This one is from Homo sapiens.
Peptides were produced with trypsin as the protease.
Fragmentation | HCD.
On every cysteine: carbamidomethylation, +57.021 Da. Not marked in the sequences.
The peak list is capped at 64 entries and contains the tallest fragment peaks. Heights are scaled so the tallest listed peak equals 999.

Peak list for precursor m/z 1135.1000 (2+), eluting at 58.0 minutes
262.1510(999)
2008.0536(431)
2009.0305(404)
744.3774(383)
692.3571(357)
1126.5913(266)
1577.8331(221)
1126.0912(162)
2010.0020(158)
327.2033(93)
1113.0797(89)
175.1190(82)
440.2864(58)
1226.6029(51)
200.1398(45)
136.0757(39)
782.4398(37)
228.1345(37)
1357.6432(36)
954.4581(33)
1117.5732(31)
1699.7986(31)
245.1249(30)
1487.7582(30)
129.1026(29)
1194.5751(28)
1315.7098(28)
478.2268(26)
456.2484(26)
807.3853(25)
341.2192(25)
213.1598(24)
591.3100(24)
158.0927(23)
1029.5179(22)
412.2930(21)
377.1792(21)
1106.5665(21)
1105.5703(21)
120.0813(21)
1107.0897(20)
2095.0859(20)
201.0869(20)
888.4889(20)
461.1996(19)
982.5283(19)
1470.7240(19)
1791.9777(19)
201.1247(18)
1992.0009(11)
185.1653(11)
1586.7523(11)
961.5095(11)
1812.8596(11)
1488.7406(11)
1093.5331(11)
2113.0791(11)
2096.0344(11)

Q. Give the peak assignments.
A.
175.1190,y1 +R
262.1510,y2 +S
377.1792,y3 +D
478.2268,y4 +T
591.3100,y5 +L
692.3571,y6 +T
807.3853,y7 +D
954.4581,y8 +F
1487.7582,y12
744.3774,y12++
213.1598,b2 +IV
327.2033,b3 +N
440.2864,b4 +L
782.4398,b7 +LND
1577.8331,b13
1791.9777,b15 +TL
2008.0536,b17 +TD
2095.0859,b18 +S
158.0927,y1-NH3
245.1249,y2-NH3
461.1996,y4-NH3
1093.5331,y9-NH3
1194.5751,y10-NH3
1357.6432,y11-NH3
1470.7240,y12-NH3
1699.7986,y14-NH3
1812.8596,y15-NH3
185.1653,a2
412.2930,a4
1126.0912,prec-H2O++
1126.5913,prec-NH3++
200.1398,internal NL-CO
228.1345,internal NL
341.2192,internal NLL
456.2484,internal LLND
120.0813,imm(F)
136.0757,imm(Y)

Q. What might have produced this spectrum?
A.
* IVNLLNDLYTRFDTLTDSR 0.99

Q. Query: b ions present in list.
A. b2, b3, b4, b7, b13, b15, b17 and b18.